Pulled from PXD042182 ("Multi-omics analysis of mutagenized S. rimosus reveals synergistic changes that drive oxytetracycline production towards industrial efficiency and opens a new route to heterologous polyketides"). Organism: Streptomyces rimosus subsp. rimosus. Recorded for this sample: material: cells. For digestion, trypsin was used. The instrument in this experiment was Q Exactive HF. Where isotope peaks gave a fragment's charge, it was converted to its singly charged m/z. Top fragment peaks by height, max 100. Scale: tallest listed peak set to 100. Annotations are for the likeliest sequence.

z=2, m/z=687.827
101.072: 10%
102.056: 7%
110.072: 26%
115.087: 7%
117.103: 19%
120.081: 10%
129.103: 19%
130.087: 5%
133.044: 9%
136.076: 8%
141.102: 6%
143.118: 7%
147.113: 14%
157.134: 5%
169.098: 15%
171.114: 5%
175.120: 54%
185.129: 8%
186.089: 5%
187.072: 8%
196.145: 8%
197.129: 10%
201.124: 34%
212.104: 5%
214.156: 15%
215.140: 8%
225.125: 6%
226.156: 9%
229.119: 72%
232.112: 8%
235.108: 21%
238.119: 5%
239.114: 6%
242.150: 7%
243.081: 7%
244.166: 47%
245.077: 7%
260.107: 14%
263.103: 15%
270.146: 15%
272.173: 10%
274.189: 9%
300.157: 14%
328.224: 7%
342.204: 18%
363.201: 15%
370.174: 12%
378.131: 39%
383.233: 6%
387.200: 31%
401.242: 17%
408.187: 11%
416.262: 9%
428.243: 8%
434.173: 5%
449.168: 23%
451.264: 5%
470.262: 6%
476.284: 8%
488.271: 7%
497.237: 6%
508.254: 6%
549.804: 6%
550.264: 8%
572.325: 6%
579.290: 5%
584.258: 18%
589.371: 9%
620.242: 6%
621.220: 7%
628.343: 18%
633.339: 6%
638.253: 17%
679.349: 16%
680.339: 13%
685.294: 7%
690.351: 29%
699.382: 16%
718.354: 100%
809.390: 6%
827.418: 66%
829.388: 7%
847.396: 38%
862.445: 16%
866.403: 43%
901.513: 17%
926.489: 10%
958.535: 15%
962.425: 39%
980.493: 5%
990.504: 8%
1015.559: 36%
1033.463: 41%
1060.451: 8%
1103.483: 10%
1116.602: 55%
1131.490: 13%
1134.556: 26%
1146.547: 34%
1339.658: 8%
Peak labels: 147.11 = y1, 244.17 = y2, 633.34 = y7, 827.42 = y9, 926.49 = y10, 263.10 = b2, 378.13 = b3, 449.17 = b4, 685.29 = b6, 1060.45 = b11, 1131.49 = b12, 129.10 = y1-H2O, 130.09 = y1-NH3, 226.16 = y2-H2O, 980.49 = y11-NH3, 235.11 = a2, 186.09 = int GGA, 110.07 = imm(H), 120.08 = imm(F)
Candidates, best first: {"DFDAVHGGFGGAPK": "98%"}
Intensity explained: 21%
Bond coverage: 9 of 13
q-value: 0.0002
Species: Streptomyces rimosus
Stretches of unproven order: D1-F2, G8-G11
Probable co-eluting peptide: VELADEPAYPDR, charge 2, m/z 687.83; its peaks: 175.12 = y1, 229.12 = b2, 342.20 = b3, 387.20 = y3, 550.26 = y4, 718.35 = y6, 847.40 = y7, 962.43 = y8, 1033.46 = y9, 1146.55 = y10